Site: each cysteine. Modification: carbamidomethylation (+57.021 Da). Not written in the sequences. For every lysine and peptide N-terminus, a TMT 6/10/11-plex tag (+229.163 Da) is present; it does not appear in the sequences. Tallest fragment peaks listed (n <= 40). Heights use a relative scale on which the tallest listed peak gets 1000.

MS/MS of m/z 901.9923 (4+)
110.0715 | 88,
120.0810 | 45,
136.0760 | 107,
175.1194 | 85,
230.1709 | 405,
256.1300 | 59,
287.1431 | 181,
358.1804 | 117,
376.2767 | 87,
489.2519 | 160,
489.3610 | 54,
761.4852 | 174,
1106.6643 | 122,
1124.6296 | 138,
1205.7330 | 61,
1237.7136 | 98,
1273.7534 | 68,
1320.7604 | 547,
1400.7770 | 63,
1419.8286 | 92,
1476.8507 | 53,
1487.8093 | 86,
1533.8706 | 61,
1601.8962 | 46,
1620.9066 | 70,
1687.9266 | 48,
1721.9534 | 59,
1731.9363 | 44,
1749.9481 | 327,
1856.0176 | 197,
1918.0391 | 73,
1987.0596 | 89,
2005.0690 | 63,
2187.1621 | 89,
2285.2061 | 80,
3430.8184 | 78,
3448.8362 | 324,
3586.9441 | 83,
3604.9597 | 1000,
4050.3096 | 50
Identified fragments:
y1 175.1194
y5 761.4852
y8 1124.6296
y9 1237.7136
y10 1400.7770
y11 1487.8093
y13 1687.9266
y15 1856.0176
y20 2285.2061
b3 489.2519
b6 1106.6643
b7 1205.7330
b8 1320.7604
b9 1419.8286
b10 1476.8507
b11 1533.8706
b12 1620.9066
b13 1749.9481
b15 1918.0391
b16 2005.0690
b27 3430.8184
b13-18 1731.9363
b16-18 1987.0596
b18-18 2187.1621
a13 1721.9534
prec 3604.9597
int PAS 256.1300
imm. F 120.0810
imm. Y 136.0760
intact tag 230.1709
Best match: SGDIFKVDVGGSEPASLSYLSFEGATKR
Match confidence: 99%
Close rivals: none found
Modified residues: only the fixed ones
Elemental formula: C153[13C]12H261N36[15N]3O50
Precursor error: +0.2 ppm
Matched intensity: 81%
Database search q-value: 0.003
From protein: Exosome complex component RRP40 (EXOSC3, Q9NQT5)
Location: 125-152
Order taken from the database: S1-D3, I4-K6, P14-A15, S21-E23, G24-K27

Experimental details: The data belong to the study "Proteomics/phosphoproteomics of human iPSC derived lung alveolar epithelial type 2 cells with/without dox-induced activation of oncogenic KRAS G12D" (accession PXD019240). Sample origin: Homo sapiens. The sample: strain: iPSC line with NKX2-1 GFP and SFTPC tdTomato reporters; material: iPSC-derived alveolar epithelial type 2 cells; genotype: doxycycline-inducible KRAS G12D in AAVS1; extract: whole proteome; tmt mix: doxycycline vs vehicle. Peptides were generated by digestion with trypsin. The experiment used Q Exactive HF-X as its mass spectrometer. Where isotope peaks gave a fragment's charge, it was converted to its singly charged m/z.